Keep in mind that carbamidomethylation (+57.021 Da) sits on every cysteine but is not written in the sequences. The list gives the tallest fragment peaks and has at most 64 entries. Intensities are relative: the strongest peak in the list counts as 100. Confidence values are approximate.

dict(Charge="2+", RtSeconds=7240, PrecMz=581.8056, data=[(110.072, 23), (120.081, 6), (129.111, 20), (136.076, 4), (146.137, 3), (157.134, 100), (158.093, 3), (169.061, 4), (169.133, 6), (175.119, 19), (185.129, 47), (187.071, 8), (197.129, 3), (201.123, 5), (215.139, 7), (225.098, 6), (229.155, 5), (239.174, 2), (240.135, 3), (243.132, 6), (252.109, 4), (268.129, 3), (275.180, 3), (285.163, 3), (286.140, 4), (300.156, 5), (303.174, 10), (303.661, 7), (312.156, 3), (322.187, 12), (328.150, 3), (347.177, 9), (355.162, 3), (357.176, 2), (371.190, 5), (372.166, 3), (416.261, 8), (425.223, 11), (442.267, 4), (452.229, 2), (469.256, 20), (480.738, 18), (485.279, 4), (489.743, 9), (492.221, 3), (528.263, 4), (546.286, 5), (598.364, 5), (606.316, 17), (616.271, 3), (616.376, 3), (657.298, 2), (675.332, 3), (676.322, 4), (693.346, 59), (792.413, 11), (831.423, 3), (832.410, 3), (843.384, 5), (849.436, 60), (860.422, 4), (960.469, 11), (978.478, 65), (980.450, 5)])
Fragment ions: [(175.12, "y1 +R"), (322.19, "y2 +F"), (469.26, "y3 +F"), (606.32, "y4 +H"), (693.35, "y5 +S"), (347.18, "y5++"), (792.41, "y6 +V"), (849.44, "y7 +G"), (425.22, "y7++"), (978.48, "y8 +E"), (489.74, "y8++"), (546.29, "y9++ +L"), (185.13, "b2 +AL"), (371.19, "b4 +EG"), (158.09, "y1-NH3"), (452.23, "y3-NH3"), (675.33, "y5-H2O"), (676.32, "y5-NH3"), (831.42, "y7-H2O"), (832.41, "y7-NH3"), (960.47, "y8-H2O"), (480.74, "y8-H2O++"), (157.13, "a2"), (169.06, "int EG-H2O"), (187.07, "int EG"), (215.14, "int LE-CO"), (225.10, "int SH"), (243.13, "int LE"), (268.13, "int EGV-H2O"), (286.14, "int EGV"), (300.16, "int LEG"), (372.17, "int SHF"), (110.07, "immonium H"), (120.08, "immonium F")]
Proposed peptide: ALEGVSHFFR, 99%
Elemental formula: C54H79N15O14; Calculated monoisotopic mass: 1161.5931 Da; Precursor mass error: +3.1 ppm; Intensity explained: 80%; Bonds covered: 9 of 9; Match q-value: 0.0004; Source protein: Ferritin light chain (FTL, P02792); Neutral mass: 1161.597 Da; Termini: one end was not made by the enzyme

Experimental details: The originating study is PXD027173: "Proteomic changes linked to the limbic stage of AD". Source species: Homo sapiens. The peptides come from proteins digested with trypsin. Instrument and fragmentation method: Q Exactive HF, HCD.